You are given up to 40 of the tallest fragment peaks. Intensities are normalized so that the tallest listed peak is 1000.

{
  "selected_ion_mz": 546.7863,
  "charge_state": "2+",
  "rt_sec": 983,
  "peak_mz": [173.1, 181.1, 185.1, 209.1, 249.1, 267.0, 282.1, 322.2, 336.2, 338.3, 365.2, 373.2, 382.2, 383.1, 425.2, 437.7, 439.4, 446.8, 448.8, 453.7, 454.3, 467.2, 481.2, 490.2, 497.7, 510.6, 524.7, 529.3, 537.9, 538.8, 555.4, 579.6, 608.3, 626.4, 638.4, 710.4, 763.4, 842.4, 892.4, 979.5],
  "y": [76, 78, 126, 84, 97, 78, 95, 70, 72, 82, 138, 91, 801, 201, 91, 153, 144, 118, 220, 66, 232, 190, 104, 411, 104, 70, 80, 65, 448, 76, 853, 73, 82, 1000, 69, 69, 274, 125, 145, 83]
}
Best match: LSEHATAPTR[+10.0083]
Estimated confidence: secure, 99%
Also possible: none
Error: -1.7 ppm
Bonds covered: 8 of 9
Source protein: Deoxyuridine 5'-triphosphate nucleotidohydrolase, mitochondrial (DUT, P33316)
Position in protein: 119-128
Taxon: Homo sapiens
Observed mass: 1091.558 Da
Order taken from the database: P8-T9
Assigned peaks: 185.1: y1, 454.3: y4, 555.4: y5, 626.4: y6, 763.4: y7, 382.2: y7^2+, 892.4: y8, 446.8: y8^2+, 979.5: y9, 490.2: y9^2+, 467.2: b4, 710.4: b7, 365.2: y3-18, 608.3: y6-18, 437.7: y8-18^2+, 173.1: a2, 537.9: precursor-18^2+

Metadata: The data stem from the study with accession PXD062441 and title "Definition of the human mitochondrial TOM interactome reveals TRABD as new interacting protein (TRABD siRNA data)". The sample originates from Homo sapiens. Proteolysis: trypsin. Instrument and fragmentation method: Orbitrap Ascend, HCD. Fragment m/z values are accurate only to about 0.5.